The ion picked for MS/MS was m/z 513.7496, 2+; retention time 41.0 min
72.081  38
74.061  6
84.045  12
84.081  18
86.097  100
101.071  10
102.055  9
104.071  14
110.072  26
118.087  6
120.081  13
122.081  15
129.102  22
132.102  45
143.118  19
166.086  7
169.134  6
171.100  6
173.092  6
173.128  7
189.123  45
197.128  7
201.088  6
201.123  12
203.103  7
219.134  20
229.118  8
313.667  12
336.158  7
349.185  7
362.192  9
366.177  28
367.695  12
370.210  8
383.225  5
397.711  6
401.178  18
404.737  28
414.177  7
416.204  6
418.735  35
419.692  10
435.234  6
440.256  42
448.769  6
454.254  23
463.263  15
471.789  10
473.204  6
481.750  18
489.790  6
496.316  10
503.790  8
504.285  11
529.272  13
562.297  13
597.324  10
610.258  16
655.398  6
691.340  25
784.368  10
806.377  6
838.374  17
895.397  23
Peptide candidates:
- VEHPVEM[Oxidation]GL (firm)
Monoisotopic mass: 1025.4852 Da
Share of listed intensity explained: 47%
Bonds covered: 6 of 8
Observed mass: 1025.485 Da
Order taken from the database: V1-E2, P4-V5
Annotated peaks:
m/z 86.097: L/I immonium
m/z 132.102: y1
m/z 189.123: y2
m/z 72.081: V immonium
m/z 366.177: b3
m/z 110.072: H immonium
m/z 691.340: b6
m/z 895.397: b8
m/z 481.750: p-CH4SO++
m/z 838.374: b7
m/z 562.297: b5
m/z 201.123: a2
m/z 84.045: E-H2O immonium
m/z 597.324: y6-CH4SO
m/z 419.692: b7++
m/z 102.055: E immonium
m/z 229.118: b2
m/z 336.158: y3
m/z 197.128: internal PV
m/z 473.204: internal PVEM[Oxidation]
m/z 169.134: internal PV-CO

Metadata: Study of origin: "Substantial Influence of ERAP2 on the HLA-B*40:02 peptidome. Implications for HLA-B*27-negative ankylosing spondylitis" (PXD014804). Biological source: Homo sapiens. Experimental condition: strain: HMy2.C1R transfected with HLA-B*40:02; material: B lymphoblastoid cells; extract: HLA class I-bound peptides (W6/32 immunoaffinity, acid elution). Data were acquired on peptides that had not been treated with a protease. Fragmentation: HCD; instrument: Q Exactive.